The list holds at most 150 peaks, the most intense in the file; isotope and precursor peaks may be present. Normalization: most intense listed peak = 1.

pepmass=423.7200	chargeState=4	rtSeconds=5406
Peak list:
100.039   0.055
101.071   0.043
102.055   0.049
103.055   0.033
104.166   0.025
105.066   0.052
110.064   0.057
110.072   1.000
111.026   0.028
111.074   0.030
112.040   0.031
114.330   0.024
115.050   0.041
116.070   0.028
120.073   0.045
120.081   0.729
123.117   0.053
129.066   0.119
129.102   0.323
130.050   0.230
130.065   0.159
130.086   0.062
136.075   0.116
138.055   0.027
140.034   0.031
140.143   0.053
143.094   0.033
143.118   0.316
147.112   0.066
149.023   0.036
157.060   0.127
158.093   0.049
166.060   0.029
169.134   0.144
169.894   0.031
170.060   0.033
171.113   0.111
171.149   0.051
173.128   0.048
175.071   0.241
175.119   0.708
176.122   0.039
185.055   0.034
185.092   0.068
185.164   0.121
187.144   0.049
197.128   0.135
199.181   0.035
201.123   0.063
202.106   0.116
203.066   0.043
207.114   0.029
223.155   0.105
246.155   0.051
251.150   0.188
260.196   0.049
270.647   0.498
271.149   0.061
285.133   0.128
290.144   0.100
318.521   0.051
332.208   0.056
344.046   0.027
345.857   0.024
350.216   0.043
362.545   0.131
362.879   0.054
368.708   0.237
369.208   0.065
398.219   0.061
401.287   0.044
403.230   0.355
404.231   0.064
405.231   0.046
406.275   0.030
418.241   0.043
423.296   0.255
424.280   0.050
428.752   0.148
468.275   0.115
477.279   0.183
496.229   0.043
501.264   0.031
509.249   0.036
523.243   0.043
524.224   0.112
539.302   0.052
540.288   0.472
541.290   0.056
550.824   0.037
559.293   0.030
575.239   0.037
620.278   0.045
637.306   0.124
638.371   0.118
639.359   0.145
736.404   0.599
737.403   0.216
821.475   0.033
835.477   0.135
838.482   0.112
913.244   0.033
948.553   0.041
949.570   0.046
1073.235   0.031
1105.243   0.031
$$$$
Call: DSQQFHLVPVHLDR picked at isotope +1
Confidence in the match: low
Other possibilities: DSQQ[Deamidated]FHLVPVHLDR, very low; DSQ[Deamidated]QFHLVPVHLDR, very low
Species: Homo sapiens
Neutral mass: 1690.851 Da (M+1 peak)
Fragment annotation (best match): 101.071 -> immonium Q | 110.072 -> immonium H | 111.074 -> immonium H M+1 | 120.081 -> immonium F | 158.093 -> y1-NH3 | 169.134 -> VP-CO internal | 175.071 -> a2 | 175.119 -> y1 | 176.122 -> y1 M+1 | 185.055 -> b2-H2O | 197.128 -> VP internal | 203.066 -> b2 | 223.155 -> HL-CO internal | 251.150 -> HL internal | 270.647 -> y4^2 | 271.149 -> y4^2 M+1 | 285.133 -> FH internal | 290.144 -> y2 | 350.216 -> HLV internal | 362.545 -> y9^3 | 362.879 -> y9^3 M+1 | 368.708 -> y6^2 | 369.208 -> y6^2 M+1 | 398.219 -> FHL internal | 403.230 -> y3 | 404.231 -> y3 M+1 | 418.241 -> y7^2 | 540.288 -> y4 | 541.290 -> y4 M+1 | 639.359 -> y5 | 736.404 -> y6 | 737.403 -> y6 M+1 | 835.477 -> y7 | 948.553 -> y8

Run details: Sampled organism(s): Homo sapiens. The sample: material: primary fibroblasts; treatment: untreated control; extract: nuclear protein fraction; method: LC-MS/MS Q Exactive, data-dependent, label-free. The enzyme used for digestion was trypsin. Note that fragmentation was by HCD.